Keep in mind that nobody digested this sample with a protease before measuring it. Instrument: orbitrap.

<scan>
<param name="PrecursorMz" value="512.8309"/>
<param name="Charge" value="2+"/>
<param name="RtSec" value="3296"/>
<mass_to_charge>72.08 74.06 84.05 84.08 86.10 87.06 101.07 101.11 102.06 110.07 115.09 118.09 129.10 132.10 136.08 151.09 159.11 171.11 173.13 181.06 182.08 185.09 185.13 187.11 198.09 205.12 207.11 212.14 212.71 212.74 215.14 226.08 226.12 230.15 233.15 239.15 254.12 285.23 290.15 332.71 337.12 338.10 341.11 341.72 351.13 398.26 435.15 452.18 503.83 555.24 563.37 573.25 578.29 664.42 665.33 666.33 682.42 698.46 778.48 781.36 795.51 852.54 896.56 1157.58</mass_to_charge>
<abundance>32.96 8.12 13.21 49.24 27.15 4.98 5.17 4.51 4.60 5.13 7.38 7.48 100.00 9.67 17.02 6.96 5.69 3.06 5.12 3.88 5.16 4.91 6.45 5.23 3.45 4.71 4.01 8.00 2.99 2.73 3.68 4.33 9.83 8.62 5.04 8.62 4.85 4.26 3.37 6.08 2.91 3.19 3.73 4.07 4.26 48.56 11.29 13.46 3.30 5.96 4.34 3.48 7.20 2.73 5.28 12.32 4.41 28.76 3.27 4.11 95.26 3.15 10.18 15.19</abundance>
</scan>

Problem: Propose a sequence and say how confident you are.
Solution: KTPPRVLTL (0.99)

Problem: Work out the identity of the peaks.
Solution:
132.10,y1
233.15,y2
698.46,y6
795.51,y7
398.26,y7²⁺
896.56,y8
230.15,b2
215.14,y2-H2O
778.48,y7-NH3
212.14,b2-H2O
101.11,a1
503.83,parent-H2O²⁺
563.37,int(PPRVL)
664.42,int(PPRVLT)
72.08,imm V
74.06,imm T
84.08,imm K-NH3
86.10,imm L/I

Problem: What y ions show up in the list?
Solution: y1, y2, y6, y7 and y8.

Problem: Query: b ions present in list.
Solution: b2.

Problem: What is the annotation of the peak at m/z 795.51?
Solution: The signal at m/z 795.51 is annotated y7: the last 7 residues (PPRVLTL), charge 1+.

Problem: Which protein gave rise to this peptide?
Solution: Mitochondrial fission factor (MFF, Q9GZY8), residues 114 to 122.